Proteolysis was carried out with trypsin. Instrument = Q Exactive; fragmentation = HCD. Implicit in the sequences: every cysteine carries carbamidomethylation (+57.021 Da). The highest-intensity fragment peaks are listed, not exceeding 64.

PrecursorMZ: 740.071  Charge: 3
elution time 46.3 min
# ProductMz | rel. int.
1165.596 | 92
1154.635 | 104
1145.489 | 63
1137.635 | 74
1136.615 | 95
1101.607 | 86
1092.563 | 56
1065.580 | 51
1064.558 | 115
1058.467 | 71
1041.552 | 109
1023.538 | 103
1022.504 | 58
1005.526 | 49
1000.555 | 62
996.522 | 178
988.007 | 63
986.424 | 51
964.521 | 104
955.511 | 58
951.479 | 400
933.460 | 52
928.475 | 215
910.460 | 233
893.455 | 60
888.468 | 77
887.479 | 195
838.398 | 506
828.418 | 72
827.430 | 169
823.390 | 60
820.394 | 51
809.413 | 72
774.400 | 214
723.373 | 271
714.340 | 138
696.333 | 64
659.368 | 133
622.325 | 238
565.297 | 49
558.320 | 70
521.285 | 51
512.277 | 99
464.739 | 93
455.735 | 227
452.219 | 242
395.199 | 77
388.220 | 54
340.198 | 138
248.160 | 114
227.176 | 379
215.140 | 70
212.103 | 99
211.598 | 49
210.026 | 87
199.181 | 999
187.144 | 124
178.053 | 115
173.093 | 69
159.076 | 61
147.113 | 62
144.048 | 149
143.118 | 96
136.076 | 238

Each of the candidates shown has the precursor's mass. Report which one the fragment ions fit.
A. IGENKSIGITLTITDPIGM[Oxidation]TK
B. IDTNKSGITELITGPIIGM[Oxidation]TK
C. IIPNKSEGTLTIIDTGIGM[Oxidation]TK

Answer: C, IIPNKSEGTLTIIDTGIGM[Oxidation]TK.

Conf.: 99%
Peak identities:
y1 147.113
int. GT 159.076
int. TL-28 187.144
a2 199.181
int. PN 212.103
int. TL 215.140
b2 227.176
y2 248.160
int. PNK 340.198
y4-64 388.220
y3 395.199
y4 452.219
y5 565.297
y6 622.325
y7-64 659.368
y7 723.373
y15-18(2+) 774.400
y8-18 820.394
y8 838.398
y9-64 887.479
y9-18 933.460
y9 951.479
y19-64(2+) 964.521
y19-17(2+) 988.007
y19(2+) 996.522
y10 1064.558
b11-18 1136.615
b11-17 1137.635
b11 1154.635
y11 1165.596